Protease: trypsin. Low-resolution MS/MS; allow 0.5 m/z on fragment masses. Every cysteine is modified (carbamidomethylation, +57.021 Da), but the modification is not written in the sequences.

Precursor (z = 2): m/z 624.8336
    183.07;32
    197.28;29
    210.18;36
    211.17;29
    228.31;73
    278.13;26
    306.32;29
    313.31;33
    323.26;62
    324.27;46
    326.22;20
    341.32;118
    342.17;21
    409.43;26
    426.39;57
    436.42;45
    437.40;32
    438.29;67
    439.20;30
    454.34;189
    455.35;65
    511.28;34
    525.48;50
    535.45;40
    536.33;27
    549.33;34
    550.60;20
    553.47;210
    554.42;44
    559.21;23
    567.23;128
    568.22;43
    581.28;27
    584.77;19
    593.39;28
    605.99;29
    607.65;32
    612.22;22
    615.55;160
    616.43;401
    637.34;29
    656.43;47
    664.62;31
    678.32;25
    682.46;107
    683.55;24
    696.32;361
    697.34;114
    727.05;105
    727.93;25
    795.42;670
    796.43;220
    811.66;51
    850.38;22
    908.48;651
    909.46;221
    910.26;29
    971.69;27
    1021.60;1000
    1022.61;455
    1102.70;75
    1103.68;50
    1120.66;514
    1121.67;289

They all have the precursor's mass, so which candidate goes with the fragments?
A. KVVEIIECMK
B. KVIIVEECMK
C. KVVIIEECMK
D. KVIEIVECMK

Choice B, KVIIVEECMK. b and y ions with a match: 12 for A, 17 for B, 14 for C and 14 for D.

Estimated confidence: near certain, 99%
Fragment ions: b2-H2O = 210.18, b2 = 228.31, y2 = 278.13, a3 = 313.31, b3-H2O = 323.26, b3 = 341.32, a4 = 426.39, b4-H2O = 436.42, y3 = 438.29, b4 = 454.34, b4 13C = 455.35, y8 2+ = 511.28, a5 = 525.48, b5-H2O = 535.45, y4-H2O = 549.33, b5 = 553.47, b5 13C = 554.42, y4 = 567.23, y4 13C = 568.22, y5-H2O = 678.32, b6 = 682.46, b6 13C = 683.55, y5 = 696.32, y5 13C = 697.34, y6 = 795.42, y6 13C = 796.43, b7 = 811.66, y7 = 908.48, y7 13C = 909.46, b8 = 971.69, y8 = 1021.60, y8 13C = 1022.61, y9 = 1120.66, y9 13C = 1121.67